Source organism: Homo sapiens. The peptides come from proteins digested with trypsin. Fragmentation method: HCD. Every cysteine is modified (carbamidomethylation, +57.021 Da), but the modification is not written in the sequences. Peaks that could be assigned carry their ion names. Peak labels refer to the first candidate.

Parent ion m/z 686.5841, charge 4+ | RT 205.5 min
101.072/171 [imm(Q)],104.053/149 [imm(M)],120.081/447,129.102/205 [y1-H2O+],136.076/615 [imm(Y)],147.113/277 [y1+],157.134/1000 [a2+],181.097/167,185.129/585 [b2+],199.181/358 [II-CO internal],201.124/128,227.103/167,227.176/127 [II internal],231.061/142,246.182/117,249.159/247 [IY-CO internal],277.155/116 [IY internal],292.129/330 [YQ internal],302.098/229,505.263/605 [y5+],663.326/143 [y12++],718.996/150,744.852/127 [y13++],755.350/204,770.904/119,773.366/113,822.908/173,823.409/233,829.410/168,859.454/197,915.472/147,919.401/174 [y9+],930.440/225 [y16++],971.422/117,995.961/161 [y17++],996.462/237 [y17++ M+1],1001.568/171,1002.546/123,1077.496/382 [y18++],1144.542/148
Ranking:
- AIIYQYMEEIYHRIPDSDPSSSK as its M+1 isotope (fairly confident)
Modifications: none
Elemental formula: C122H184N30O40S
Backbone bonds with an ion: 9 of 22
Organism: Homo sapiens
Observed mass: 2742.307 Da (M+1 peak)
Residues whose order the peaks leave open: A1-I2, I3-Q5, E8-I10, H12-I14, P15-D18, P19-S22